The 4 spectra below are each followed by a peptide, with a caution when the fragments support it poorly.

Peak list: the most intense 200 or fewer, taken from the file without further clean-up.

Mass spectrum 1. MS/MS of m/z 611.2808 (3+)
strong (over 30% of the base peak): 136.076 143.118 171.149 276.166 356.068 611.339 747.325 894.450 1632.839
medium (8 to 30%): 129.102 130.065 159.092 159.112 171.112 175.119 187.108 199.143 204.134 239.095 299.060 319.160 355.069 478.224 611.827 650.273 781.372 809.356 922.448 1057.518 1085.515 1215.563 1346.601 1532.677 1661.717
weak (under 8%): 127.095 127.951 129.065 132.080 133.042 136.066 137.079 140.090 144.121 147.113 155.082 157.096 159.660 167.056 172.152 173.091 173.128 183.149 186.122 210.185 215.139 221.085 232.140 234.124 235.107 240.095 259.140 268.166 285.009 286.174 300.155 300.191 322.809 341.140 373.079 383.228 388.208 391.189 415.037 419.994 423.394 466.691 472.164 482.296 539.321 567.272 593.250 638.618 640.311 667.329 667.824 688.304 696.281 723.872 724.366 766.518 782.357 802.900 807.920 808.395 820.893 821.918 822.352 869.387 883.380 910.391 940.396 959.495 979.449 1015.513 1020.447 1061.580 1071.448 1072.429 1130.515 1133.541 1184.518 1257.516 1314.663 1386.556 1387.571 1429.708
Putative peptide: no confident match

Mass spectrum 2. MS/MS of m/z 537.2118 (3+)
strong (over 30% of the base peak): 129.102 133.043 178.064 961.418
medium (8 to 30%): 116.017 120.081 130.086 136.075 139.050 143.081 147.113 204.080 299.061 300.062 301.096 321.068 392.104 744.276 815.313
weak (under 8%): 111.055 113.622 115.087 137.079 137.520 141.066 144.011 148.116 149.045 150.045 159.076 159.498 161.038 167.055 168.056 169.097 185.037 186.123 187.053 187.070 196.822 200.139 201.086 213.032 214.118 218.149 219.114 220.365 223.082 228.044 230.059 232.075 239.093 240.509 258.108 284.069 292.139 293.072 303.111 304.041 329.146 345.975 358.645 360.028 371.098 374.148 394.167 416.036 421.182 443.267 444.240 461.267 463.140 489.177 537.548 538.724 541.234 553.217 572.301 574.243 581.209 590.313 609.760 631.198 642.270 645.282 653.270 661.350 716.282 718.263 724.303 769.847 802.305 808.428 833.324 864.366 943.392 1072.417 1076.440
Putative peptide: C[Carbamidomethyl]C[Carbamidomethyl]AAADPH[Carbamidomethyl]EC[Carbamidomethyl]YAK [0.55] or C[Carbamidomethyl]C[Carbamidomethyl]AAADPHE[Carbamidomethyl]C[Carbamidomethyl]YAK [0.15]
Localization is not certain.
Identified fragments, taking the likeliest candidate: int(AA-CO) 115.087, y1-H2O 129.102, y1-NH3 130.086, a1 133.043, imm. Y 136.075, imm. Y isotope 137.079, int(AA) 143.081, y1 147.113, y1 isotope 148.116, int(AD-CO) 159.076, int(AD) 187.070, y2-H2O 200.139, int(C[Carbamidomethyl]A-CO) 204.080, int(AAA) 214.118, y2 218.149, int(C[Carbamidomethyl]A) 232.075, int(AAD) 258.108, int(PH[Carbamidomethyl]) 292.139, a2 293.072, int(C[Carbamidomethyl]AA) 303.111, b2 321.068, int(AAAD) 329.146, int(C[Carbamidomethyl]AAA) 374.148, b3 392.104, int(PH[Carbamidomethyl]E) 421.182, b4 463.140, y4 541.234, y9^2 574.243, int(PH[Carbamidomethyl]EC[Carbamidomethyl]) 581.209, y10^2 609.760, b6-H2O 631.198, y11^2 645.282, y12-H2O^2 716.282, int(PH[Carbamidomethyl]EC[Carbamidomethyl]Y) 744.276, int(PH[Carbamidomethyl]EC[Carbamidomethyl]YA) 815.313, y6 864.366, y7-H2O 943.392, y7 961.418, y8 1076.440

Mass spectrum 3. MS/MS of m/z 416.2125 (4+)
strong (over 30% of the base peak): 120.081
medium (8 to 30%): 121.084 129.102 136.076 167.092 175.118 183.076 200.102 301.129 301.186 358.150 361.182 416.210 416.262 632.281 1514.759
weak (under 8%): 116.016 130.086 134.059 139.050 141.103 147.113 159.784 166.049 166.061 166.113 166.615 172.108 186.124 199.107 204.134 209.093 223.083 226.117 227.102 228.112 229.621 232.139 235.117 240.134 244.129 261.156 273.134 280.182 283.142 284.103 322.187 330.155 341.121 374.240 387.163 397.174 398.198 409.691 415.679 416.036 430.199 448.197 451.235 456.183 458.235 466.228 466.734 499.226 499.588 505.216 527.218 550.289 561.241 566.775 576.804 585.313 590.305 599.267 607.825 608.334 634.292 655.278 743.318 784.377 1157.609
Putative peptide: FYHPEKE[Carbamidomethyl]DGKLNK [0.20] or FYHPEKED[Carbamidomethyl]GKLNK [0.15] or FYHPEK[Carbamidomethyl]EDGKLNK [0.10] or FYHPE[Carbamidomethyl]KEDGKLNK [0.10]
Localization is not certain.
Identified fragments, taking the likeliest candidate: imm. F 120.081, imm. F isotope 121.084, y1-H2O 129.102, y1-NH3 130.086, imm. Y 136.076, y1 147.113, y2-NH3 244.129, y2 261.156, y5^2 280.182, a2 283.142, b7^3 330.155, y3 374.240, prec^4 416.210, b10^3 430.199, b3 448.197, y11^3 451.235, y9-H2O^2 550.289, y10^2 607.825, b6-H2O 784.377, y12 1514.759

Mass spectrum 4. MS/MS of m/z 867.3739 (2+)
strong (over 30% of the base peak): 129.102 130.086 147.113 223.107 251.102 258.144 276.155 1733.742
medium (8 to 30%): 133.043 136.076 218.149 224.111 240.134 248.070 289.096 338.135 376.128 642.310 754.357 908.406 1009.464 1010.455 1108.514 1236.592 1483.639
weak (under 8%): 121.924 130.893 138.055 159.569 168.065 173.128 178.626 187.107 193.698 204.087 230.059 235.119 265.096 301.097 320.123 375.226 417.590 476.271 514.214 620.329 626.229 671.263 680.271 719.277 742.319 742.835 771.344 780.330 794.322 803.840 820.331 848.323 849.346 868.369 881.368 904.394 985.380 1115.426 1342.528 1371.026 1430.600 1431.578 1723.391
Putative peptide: SYSC[Carbamidomethyl]QVTHEGSTVEK + a sodium ion in place of a proton (+21.982 Da) (site open) [0.90]
Identified fragments: y1-H2O 129.102, y1-NH3 130.086, imm. C(cam) 133.043, imm. Y 136.076, y1 147.113, a2 223.107, a2 isotope 224.111, int(SC[Carbamidomethyl]-H2O) 230.059, int(SC[Carbamidomethyl]) 248.070, b2 251.102, y2-H2O 258.144, y2 276.155, int(C[Carbamidomethyl]Q) 289.096, b3-H2O 320.123, b3 338.135, y3 375.226, int(SC[Carbamidomethyl]Q) 376.128, y4 476.271, y6 620.329, b5 626.229, b12-H2O^2 671.263, b12^2 680.271, y13^2 742.319, y7 771.344, b14^2 794.322, y8 908.406, y9 1009.464, y10 1108.514, y11 1236.592, y13 1483.639, prec 1733.742

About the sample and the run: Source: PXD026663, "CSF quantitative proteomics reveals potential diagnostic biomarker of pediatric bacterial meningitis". Organism(s): Homo sapiens. Digestion of the proteins employed trypsin. Acquired on Q Exactive. Fragment m/z values are singly charged equivalents where a charge could be assigned, and as recorded otherwise.